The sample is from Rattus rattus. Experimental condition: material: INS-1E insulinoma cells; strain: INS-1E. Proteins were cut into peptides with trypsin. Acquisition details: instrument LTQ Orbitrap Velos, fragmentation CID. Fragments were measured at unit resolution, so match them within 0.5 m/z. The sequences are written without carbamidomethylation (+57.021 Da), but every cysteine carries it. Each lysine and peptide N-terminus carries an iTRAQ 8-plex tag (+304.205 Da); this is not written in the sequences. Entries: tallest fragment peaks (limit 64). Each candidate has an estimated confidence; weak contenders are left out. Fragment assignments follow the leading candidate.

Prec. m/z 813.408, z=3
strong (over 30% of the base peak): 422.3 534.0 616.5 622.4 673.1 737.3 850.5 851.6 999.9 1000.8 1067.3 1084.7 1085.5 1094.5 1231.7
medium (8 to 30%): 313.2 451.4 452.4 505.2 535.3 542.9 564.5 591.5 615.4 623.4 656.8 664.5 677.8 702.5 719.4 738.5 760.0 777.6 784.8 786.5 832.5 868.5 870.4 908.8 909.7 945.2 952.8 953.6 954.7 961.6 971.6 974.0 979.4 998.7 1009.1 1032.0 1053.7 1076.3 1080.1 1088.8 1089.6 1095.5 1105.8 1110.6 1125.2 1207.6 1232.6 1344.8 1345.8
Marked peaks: y3 422.3, y4 535.3, y5 622.4, y6 737.3, y7 850.5, y8 979.4, y9 1094.5, y10 1207.6, y11++ 677.8, y13++ 784.8, b2 615.4, b3 702.5, b5 870.4, b6 971.6, b7 1084.7, b8 1231.7, b8++ 616.5, b9 1344.8, b9++ 673.1, b14++ 952.8, b15++ 1009.1, b6-H2O 953.6, b16-H2O++ 1080.1, y5 iso1 623.4, b6-H2O iso1 954.7, b7 iso1 1085.5, y9 iso1 1095.5, b8 iso1 1232.6, b9 iso1 1345.8
Top candidate: FYSPATIFIDEIDSICSR (near certain)
Modifications: only the fixed ones
Theoretical neutral mass: 2437.2142 Da
Bonds covered: 13 of 17
Source protein: Katanin p60 ATPase-containing subunit A1 (Katna1, Q6E0V2)
Measured neutral mass: 2437.202 Da
Order not shown by the fragments: F1-Y2, P4-A5, C16-R18